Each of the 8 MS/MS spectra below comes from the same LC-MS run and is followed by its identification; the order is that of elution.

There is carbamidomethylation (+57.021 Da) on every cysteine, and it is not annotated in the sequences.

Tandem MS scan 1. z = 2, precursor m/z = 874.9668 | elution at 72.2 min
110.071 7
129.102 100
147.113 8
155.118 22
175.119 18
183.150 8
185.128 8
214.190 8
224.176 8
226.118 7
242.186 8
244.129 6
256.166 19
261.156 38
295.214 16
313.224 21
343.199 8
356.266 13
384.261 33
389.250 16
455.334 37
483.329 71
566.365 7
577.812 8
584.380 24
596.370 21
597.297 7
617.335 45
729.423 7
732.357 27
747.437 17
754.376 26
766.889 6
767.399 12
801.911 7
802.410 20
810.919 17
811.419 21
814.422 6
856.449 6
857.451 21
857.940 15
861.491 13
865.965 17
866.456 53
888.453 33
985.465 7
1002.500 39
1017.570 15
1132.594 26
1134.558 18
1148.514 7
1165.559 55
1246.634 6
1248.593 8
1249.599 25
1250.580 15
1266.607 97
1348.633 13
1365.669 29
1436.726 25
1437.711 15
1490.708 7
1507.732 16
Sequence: KLAAVTYNGVDNNKNK
P(correct): 99%
Elemental formula: C75H125N23O25 | Error: -1.5 ppm | Organism: Homo sapiens
Annotated peaks:
129.102,y1-H2O
1266.607,y11
483.329,b5
1165.559,y10
866.456,p-NH3^2
617.335,y5
1002.500,y9
261.156,y2
455.334,a5
384.261,b4
888.453,y8
1365.669,y12
732.357,y6
754.376,y14^2
1132.594,b11
1249.599,y11-NH3
1436.726,y13
584.380,b6
313.224,b3
811.419,y15^2+i
802.410,y15-NH3^2
256.166,int LAA
747.437,b7
865.965,p-H2O^2
810.919,y15^2
389.250,y3
295.214,b3-H2O
1507.732,y14
1017.570,b10
861.491,b8
356.266,a4
1348.633,y12-NH3
224.176,b2-H2O
185.128,int LA
147.113,y1
242.186,b2
1248.593,y11-H2O
214.190,a2
343.199,int AAVT
985.465,y9-NH3
729.423,b7-H2O
566.365,b6-H2O
801.911,b15^2
1148.514,y10-NH3
1490.708,y14-NH3
244.129,y2-NH3
1246.634,b12

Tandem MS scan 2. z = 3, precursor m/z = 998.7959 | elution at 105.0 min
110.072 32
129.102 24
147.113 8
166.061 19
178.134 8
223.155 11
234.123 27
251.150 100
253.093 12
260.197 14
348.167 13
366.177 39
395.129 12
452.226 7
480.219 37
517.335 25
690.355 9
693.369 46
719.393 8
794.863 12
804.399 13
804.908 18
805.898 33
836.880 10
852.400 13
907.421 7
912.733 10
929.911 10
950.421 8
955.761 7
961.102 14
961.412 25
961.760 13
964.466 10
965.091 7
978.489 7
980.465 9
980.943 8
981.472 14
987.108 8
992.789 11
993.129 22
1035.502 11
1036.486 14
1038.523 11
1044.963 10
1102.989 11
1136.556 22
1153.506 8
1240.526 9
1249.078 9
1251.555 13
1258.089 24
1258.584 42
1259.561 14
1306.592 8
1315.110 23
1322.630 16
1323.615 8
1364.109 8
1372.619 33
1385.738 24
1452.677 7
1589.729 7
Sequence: LHDNPLTDENKEHEADTANMSDKELK
P(correct): 99%
Elemental formula: C123H196N36O49S | Error: -0.5 ppm | Organism: Homo sapiens
Annotated peaks:
251.150,b2
1258.584,y22^2+i
366.177,b3
480.219,b4
1372.619,y24^2
110.072,imm(H)
517.335,y4
129.102,y1-H2O
1258.089,y22^2
1315.110,y23^2
993.129,p-NH3^3
1136.556,y10
1322.630,y12
260.197,y2
961.102,y25^3
348.167,b3-H2O
794.863,y14^2
253.093,int HD
223.155,a2
992.789,p-H2O^3
1035.502,y9
929.911,b16^2
964.466,y8
836.880,b14^2
1044.963,y18^2
690.355,b6
980.465,y17^2
1249.078,y22-H2O^2
1364.109,y24-NH3^2
147.113,y1
1306.592,y23-NH3^2
719.393,y6
452.226,a4

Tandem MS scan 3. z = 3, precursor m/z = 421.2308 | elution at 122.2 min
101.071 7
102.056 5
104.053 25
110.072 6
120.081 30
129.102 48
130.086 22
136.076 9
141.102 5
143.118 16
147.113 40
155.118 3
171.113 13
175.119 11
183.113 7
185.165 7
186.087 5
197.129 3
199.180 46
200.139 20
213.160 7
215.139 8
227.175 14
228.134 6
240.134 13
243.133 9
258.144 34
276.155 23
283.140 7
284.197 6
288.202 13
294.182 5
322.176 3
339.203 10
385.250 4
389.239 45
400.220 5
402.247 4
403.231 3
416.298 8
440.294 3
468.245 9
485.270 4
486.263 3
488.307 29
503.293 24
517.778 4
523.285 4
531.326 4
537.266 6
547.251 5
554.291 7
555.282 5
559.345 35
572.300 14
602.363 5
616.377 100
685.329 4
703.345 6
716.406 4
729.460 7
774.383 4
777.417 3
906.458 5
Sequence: NLKESMAVLEK
P(correct): 99%
Elemental formula: C54H96N14O18S | Error: -3.3 ppm | Organism: Homo sapiens
Annotated peaks:
129.102,y1-H2O
389.239,y3
147.113,y1
559.345,y5
258.144,y2-H2O
488.307,y4
104.053,imm(M)
276.155,y2
130.086,y1-NH3
200.139,a2
143.118,int AV-CO
572.300,b5
171.113,int AV
339.203,b3-NH3
243.133,int LE
468.245,b4-NH3
215.139,int LE-CO
185.165,int VL-CO
213.160,int VL
554.291,b5-H2O
703.345,b6
228.134,b2
284.197,int AVL
906.458,y8
555.282,b5-NH3
102.056,imm(E)
485.270,b4
774.383,b7
517.778,y9^2
685.329,b6-H2O
777.417,y7

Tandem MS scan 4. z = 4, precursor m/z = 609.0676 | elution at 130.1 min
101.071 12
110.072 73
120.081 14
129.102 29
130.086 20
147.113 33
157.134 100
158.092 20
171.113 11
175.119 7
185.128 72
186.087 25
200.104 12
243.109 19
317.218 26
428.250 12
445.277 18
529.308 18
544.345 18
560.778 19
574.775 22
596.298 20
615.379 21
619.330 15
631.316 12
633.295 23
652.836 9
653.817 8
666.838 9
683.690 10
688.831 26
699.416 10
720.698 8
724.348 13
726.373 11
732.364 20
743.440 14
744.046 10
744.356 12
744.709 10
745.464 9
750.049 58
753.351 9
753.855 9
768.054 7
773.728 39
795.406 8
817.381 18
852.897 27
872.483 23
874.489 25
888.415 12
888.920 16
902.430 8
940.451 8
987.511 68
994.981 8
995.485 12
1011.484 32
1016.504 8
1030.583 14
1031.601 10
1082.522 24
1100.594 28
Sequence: LAAQENRPVTDHLDEQAVQGLK isolated at M+1
P(correct): 90%
Elemental formula: C103H170N32O36 | Organism: Homo sapiens
Annotated peaks:
157.134,a2
110.072,imm(H)
185.128,b2
987.511,y9
750.049,y20^3
773.728,y21^3
147.113,y1
129.102,y1-H2O
1100.594,y10
317.218,y3
186.087,int QG
872.483,y8
615.379,y6
130.086,y1-NH3
158.092,int QG-CO
544.345,y5
445.277,y4
619.330,y11^2
743.440,y7
101.071,imm(Q)
428.250,y4-NH3
200.104,int AQ
726.373,y19^3
171.113,int AV
683.690,y18^3
666.838,b12^2
1016.504,y18-NH3^2

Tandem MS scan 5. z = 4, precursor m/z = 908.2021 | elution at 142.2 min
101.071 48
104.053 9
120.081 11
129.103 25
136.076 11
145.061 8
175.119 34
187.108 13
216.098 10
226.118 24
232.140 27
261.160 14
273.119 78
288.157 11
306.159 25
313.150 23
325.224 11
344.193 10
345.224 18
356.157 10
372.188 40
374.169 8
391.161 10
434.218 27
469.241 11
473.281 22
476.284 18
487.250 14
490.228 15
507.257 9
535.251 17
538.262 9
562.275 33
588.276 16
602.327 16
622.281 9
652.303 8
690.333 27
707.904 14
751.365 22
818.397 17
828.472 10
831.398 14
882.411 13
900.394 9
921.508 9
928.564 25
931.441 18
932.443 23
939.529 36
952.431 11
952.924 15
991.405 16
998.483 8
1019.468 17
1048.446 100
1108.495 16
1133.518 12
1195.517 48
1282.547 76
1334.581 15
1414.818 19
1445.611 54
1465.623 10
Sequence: ISQSAPVKQPPPLAPQSPQGGVMGGSNSNQQQQMR
P(correct): 90%
Elemental formula: C151H249N49O51S2 | Error: -1.3 ppm | Organism: Homo sapiens
Annotated peaks:
101.071,imm(Q)
939.529,b9
175.119,y1
562.275,y4
434.218,y3
690.333,y5
306.159,y2
313.150,int PQS
932.443,y7
1414.818,b14
476.284,int PPPLA
1019.468,y8
818.397,y6
1108.495,y21^2
1334.581,y12
952.924,y18^2+i
707.904,b14^2
487.250,b5
1133.518,y9
325.224,int PVK
952.431,y18^2
469.241,b5-H2O
1465.623,y13
921.508,b9-H2O
104.053,imm(M)
538.262,int PQSPQ
374.169,int SQSA

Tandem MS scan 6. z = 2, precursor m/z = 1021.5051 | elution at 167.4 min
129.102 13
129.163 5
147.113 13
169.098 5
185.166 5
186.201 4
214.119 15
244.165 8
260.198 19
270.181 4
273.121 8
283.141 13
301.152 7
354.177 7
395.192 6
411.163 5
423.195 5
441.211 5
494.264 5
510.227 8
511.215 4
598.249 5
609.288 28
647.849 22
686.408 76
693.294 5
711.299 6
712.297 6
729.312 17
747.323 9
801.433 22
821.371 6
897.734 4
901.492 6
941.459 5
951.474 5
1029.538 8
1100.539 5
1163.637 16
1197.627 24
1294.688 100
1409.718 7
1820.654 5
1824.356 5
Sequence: VNSASSSNPPAEVDPDTILK isolated at M+1
P(correct): 90%
Elemental formula: C86H141N23O34 | Organism: Homo sapiens
Annotated peaks:
1294.688,y12
686.408,y6
609.288,int PPAEVD
1197.627,y11
647.849,y12^2
801.433,y7
260.198,y2
729.312,b8-H2O
214.119,b2
147.113,y1
129.102,y1-H2O
283.141,b3-H2O
747.323,b8
1029.538,y9
273.121,int NSA
301.152,b3
354.177,b4-H2O
395.192,int PPAE
494.264,int PPAEV
441.211,b5-H2O
169.098,int PA

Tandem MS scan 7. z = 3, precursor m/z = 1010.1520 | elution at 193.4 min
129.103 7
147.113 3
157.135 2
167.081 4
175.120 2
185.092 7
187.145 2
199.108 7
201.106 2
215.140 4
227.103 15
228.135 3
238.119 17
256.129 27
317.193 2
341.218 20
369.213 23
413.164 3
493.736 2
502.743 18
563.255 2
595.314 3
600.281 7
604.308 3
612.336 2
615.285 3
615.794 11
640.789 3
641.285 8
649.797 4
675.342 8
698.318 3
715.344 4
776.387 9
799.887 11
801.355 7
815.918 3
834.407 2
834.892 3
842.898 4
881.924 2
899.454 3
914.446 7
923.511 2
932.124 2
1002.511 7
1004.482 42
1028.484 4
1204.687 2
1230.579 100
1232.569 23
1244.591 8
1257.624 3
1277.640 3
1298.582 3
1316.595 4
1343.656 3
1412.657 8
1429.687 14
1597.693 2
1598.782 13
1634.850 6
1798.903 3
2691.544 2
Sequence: KDCPVSNINNSSIPSALPEPMTASEAAAR isolated at M+1
P(correct): 90%
Elemental formula: C125H207N37O46S2 | Organism: Homo sapiens
Annotated peaks:
1230.579,y12
1004.482,y10
256.129,int PSA
369.213,int IPSA
502.743,y10^2
238.119,int PSA-H2O
227.103,b2-NH3
1429.687,b13
1598.782,y16
615.794,y12^2
799.887,y16^2
776.387,y8
1412.657,b13-NH3
675.342,y7
185.092,int PS
600.281,b5
914.446,b8
801.355,b7
842.898,b16^2
167.081,int PS-H2O
715.344,b13^2
649.797,b12-H2O^2
1316.595,b12
1028.484,b9
604.308,y6
1298.582,b12-H2O
899.454,b17^2
1343.656,y13
1798.903,y18
615.285,b11^2
228.135,int NI
493.736,y10-H2O^2
175.120,y1
563.255,b10-NH3^2
317.193,y3

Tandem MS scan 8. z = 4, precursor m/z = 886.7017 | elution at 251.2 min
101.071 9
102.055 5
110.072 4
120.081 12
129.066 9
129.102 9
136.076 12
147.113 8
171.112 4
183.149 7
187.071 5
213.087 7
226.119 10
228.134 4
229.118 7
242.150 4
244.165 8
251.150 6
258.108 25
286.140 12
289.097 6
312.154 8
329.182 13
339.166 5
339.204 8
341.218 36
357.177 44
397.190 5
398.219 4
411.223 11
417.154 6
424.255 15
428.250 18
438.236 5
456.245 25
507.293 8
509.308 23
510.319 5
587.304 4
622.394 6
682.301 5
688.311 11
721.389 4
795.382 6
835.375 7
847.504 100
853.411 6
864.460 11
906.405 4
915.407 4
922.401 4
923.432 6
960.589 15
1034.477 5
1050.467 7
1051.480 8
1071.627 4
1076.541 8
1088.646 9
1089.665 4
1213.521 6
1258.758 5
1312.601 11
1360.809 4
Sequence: AGEVVPPAMYQFSQYVCQQTGLQIPQLPAPPK isolated at M+1
P(correct): 90%
Elemental formula: C161H248N40O46S2 | Organism: Homo sapiens
Annotated peaks:
847.504,y8
357.177,b4
341.218,y3
258.108,b3
456.245,b5
509.308,y5
428.250,a5
424.255,y8^2
960.589,y9
329.182,a4
136.076,imm(Y)
286.140,int GEV
120.081,imm(F)
688.311,int PPAMYQ
226.119,int PQ
129.066,b2
1088.646,y10
129.102,y1-H2O
101.071,a2
147.113,y1
244.165,y2
339.204,int QIP
507.293,int PQLPA
229.118,int EV
289.097,int CQ
417.154,int CQQ
622.394,y6
102.055,imm(E)
438.236,b5-H2O
1258.758,y12
397.190,int PPAM
339.166,b4-H2O
187.071,int GE
242.150,int LQ
171.112,y3^2
721.389,b8
1071.627,y10-NH3

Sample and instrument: Material from Homo sapiens was analysed. Recorded for this sample: material: cell line; strain: PEO1. Proteins were subjected to digestion with trypsin. Ion dissociation was performed by HCD.